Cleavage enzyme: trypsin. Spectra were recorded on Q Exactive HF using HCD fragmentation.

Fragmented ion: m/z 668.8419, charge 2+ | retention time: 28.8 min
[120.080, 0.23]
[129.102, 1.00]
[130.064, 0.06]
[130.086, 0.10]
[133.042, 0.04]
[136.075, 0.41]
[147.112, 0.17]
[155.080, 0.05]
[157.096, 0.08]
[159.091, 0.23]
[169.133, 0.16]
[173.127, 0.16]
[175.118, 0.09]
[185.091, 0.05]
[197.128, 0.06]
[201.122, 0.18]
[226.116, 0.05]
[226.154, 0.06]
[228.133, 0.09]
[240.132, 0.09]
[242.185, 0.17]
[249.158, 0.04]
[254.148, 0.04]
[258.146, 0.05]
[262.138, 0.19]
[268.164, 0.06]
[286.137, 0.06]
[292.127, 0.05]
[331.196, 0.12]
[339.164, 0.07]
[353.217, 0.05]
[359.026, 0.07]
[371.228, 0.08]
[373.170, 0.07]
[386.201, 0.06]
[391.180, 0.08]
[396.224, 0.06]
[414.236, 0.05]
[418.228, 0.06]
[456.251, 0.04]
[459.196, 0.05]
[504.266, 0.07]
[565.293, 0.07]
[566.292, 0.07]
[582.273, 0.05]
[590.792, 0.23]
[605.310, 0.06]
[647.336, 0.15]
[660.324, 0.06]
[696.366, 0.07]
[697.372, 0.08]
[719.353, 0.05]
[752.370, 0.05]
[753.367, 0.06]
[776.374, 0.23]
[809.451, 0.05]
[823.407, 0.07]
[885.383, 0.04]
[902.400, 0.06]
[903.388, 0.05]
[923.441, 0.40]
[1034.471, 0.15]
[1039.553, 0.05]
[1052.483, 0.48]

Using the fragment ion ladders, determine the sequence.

The precursor is at m/z 668.8419, its charge is 2+, and its neutral mass is 1335.669 Da.

y ladder (C-terminus first), start = water + proton (19.018):
y1 147.112: +128.094 = K
y2 262.138: +115.026 = D
y3 391.180: +129.042 = E
y4 504.266: +113.086 = L/I
y5 605.310: +101.044 = T
y6 719.353: +114.043 = N
y7 776.374: +57.021 = G
y8 923.441: +147.067 = F
y9 1052.483: +129.042 = E
How far from the last y ion to MH+? 284.19 = a gap consistent with K + R

Starting from a proton (1.007), the b series reads from the N-terminus:
b(n) 157.096: +156.089 = a gap consistent with R, or G + V
b(n) 414.236: +257.140 = a gap consistent with E + K, or R + T

From b 157.096, y 1052.483 and the neutral mass: 128.10 = K

That gives {156.089}KEFGNTLEDK; these steps do not settle the rest. Each L may be isoleucine.

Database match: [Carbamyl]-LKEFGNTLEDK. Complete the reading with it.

156.089 Da is [Carbamyl]-L, whose residues add up to 156.090.
Whole peptide: calculated 1335.667 Da, measured 1335.669.

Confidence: fairly high
Fragment annotation: imm. F at 120.080; a1 at 129.102; y1-NH3 at 130.086; y1 at 147.112; b1 at 157.096; int KE-H2O at 240.132; int KE at 258.146; y2 at 262.138; b2-NH3 at 268.164; y3-H2O at 373.170; int GNTL at 386.201; y3 at 391.180; b3-H2O at 396.224; b3 at 414.236; y4 at 504.266; y10-NH3^2 at 582.273; y10^2 at 590.792; y5 at 605.310; parent-NH3^2 at 660.324; y6 at 719.353; y7 at 776.374; y8 at 923.441; y9-H2O at 1034.471; y9 at 1052.483